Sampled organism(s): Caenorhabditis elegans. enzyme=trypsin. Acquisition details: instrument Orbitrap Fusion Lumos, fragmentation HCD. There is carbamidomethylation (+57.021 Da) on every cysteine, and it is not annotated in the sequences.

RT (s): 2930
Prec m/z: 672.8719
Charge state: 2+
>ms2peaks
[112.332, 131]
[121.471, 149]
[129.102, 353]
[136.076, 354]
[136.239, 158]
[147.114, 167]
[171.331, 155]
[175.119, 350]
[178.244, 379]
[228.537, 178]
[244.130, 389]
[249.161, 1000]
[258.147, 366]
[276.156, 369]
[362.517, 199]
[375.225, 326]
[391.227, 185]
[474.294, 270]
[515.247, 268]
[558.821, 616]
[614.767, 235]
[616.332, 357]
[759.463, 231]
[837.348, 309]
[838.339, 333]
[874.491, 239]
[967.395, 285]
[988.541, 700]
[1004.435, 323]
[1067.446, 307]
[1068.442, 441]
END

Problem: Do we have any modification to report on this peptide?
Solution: No, there is none to report.

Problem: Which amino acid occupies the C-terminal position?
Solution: The residue is lysine (K).

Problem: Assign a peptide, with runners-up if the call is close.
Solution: IDKNDTAIVVEK (very high, 99%)

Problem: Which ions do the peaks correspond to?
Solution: {"y9": 988.541, "y10 2+": 558.821, "y2": 276.156, "y2-H2O": 258.147, "y11 2+": 616.332, "y1-H2O": 129.102, "y3": 375.225, "y4": 474.294, "y8": 874.491, "y7": 759.463, "y1": 147.114}

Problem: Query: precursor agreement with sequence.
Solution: The computed m/z is 672.8721; the error is therefore -0.3 ppm.